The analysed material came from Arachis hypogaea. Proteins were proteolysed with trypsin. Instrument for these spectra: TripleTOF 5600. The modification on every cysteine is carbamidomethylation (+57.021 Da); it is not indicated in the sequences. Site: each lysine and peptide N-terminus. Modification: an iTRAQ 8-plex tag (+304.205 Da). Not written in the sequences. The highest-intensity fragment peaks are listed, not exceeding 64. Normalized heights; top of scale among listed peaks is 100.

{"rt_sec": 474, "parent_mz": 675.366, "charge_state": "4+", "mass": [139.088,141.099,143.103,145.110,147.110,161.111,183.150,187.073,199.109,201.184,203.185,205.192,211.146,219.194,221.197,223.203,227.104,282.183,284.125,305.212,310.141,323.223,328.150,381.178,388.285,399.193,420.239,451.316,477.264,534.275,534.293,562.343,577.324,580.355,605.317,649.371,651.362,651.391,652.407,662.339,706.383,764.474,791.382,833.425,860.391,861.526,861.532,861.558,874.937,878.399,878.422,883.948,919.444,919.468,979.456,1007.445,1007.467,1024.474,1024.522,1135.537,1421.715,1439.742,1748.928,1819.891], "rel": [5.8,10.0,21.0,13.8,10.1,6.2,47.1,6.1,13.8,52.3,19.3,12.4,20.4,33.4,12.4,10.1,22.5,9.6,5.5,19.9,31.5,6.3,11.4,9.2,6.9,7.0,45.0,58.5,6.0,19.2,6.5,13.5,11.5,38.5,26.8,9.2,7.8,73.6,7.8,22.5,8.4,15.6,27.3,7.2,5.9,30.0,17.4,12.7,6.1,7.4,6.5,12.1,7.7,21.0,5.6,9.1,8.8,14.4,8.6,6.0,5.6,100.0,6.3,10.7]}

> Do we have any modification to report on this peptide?
No, nothing to report.

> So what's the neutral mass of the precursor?
2697.435 Da, obtained as 4 × (m/z − 1.00728).

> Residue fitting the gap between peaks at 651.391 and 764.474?
The gap equals 113.083 and corresponds to leucine or isoleucine (L/I), which has a residue mass of 113.084.

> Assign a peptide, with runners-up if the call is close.
  DGGAGESEKPETAPIAEK, probability 0.99

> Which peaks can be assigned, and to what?
1439.74 = b9 | 651.39 = y3 | 451.32 = y1 | 420.24 = b1 | 580.36 = y2 | 310.14 = internal-PET-18 | 791.38 = b6 | 605.32 = b4 | 662.34 = b5 | 919.47 = b13^2+ | 305.21 = cleaved tag | 534.28 = b3 | 861.53 = y5 | 764.47 = y4 | 562.34 = y2-18 | 883.95 = b12^2+ | 577.32 = a4 | 328.15 = internal-PET | 1007.47 = b8 | 1024.52 = b15^2+ | 833.43 = b11^2+ | 878.42 = b7 | 874.94 = b12-18^2+ | 477.26 = b2 | 860.39 = b7-18 | 979.46 = a8

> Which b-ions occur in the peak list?
b1, b2, b3, b4, b5, b6, b7, b8, b9, b11, b12, b13 and b15.

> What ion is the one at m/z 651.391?
At m/z 651.391 the ion is y3, which denotes the last 3 residues (AEK), charge 1+.